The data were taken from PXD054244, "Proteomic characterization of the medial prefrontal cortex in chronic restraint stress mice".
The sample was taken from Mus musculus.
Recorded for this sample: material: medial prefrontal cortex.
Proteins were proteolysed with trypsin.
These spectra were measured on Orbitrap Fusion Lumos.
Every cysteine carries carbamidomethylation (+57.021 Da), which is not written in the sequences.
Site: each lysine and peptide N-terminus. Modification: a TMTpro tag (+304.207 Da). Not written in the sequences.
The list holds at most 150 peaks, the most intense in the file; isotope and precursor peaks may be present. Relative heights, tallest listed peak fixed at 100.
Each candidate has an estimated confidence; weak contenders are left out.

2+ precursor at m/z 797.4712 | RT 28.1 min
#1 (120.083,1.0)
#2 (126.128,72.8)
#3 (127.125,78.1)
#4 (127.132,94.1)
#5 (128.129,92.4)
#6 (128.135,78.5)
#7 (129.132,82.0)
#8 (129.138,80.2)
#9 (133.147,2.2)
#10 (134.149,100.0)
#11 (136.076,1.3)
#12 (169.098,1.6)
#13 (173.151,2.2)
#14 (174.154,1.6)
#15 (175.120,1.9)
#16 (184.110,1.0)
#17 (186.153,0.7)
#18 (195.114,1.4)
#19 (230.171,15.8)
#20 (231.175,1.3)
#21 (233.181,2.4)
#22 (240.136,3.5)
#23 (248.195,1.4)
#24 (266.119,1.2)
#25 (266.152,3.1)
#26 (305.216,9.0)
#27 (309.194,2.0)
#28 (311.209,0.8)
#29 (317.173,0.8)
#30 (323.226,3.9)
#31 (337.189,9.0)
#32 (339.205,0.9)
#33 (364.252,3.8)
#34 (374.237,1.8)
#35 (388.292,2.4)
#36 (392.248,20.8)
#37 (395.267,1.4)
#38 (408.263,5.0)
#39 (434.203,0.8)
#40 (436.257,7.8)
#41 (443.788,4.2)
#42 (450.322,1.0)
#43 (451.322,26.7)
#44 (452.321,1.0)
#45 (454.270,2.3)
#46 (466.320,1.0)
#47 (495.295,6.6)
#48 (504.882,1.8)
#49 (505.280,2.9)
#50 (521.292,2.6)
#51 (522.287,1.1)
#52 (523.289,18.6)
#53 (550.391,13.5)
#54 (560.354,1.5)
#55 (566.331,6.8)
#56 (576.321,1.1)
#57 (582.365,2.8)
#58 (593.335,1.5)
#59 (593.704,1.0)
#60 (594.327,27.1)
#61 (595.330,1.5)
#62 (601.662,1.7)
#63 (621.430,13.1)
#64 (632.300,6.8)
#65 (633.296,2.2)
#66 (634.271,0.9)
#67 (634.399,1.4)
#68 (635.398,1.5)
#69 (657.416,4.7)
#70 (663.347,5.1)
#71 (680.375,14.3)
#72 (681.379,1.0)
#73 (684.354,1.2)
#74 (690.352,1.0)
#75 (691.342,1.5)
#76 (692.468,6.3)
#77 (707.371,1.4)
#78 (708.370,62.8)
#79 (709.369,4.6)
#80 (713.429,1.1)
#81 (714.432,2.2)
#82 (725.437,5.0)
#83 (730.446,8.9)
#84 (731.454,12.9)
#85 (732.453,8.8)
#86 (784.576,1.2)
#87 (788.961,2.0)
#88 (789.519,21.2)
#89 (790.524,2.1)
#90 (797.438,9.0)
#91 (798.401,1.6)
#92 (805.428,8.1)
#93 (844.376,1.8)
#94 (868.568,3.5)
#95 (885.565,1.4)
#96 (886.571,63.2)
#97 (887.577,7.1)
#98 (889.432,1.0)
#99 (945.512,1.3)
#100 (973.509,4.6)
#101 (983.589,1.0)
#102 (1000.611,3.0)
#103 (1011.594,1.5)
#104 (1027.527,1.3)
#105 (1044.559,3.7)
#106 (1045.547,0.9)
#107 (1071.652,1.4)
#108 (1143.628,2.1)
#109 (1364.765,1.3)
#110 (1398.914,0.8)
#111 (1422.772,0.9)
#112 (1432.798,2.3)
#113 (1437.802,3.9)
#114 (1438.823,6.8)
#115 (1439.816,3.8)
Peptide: SMANPPAAVK
Conf.: near certain, 99%
Modifications: only the fixed ones
Calculated monoisotopic mass: 1592.9205 Da
Precursor mass error: +4.6 ppm
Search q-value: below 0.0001
From protein: Cytoplasmic dynein 1 heavy chain 1 (Dync1h1, Q9JHU4)
Position in protein: 3307-3316
Peak assignments: 451.322 = y_1; 550.391 = y_2; 621.430 = y_3; 692.468 = y_4; 789.519 = y_5; 395.267 = y_5++; 886.571 = y_6; 443.788 = y_6++; 1000.611 = y_7; 1071.652 = y_8; 392.248 = b_1; 523.289 = b_2; 594.327 = b_3; 708.370 = b_4; 805.428 = b_5; 973.509 = b_7; 1044.559 = b_8; 1143.628 = b_9; 983.589 = y_7-NH3; 593.335 = y_9-NH3++; 505.280 = b_2-H2O; 576.321 = b_3-H2O; 690.352 = b_4-H2O; 691.342 = b_4-NH3; 1027.527 = b_8-NH3; 364.252 = a_1; 495.295 = a_2; 566.331 = a_3; 680.375 = a_4; 788.961 = prec-NH3++; 169.098 = internal PA; 195.114 = internal PP; 240.136 = internal PAA; 266.152 = internal PPA; 337.189 = internal PPAA; 339.205 = internal PAAV; 436.257 = internal PPAAV; 305.216 = intact tag; 126.128 = reporter ion; 127.125 = reporter ion; 127.132 = reporter ion; 128.129 = reporter ion; 128.135 = reporter ion; 129.132 = reporter ion; 129.138 = reporter ion; 133.147 = reporter ion; 134.149 = reporter ion; 452.321 = y_1 isotope; 595.330 = b_3 isotope; 681.379 = a_4 isotope; 709.369 = b_4 isotope; 790.524 = y_5 isotope; 887.577 = y_6 isotope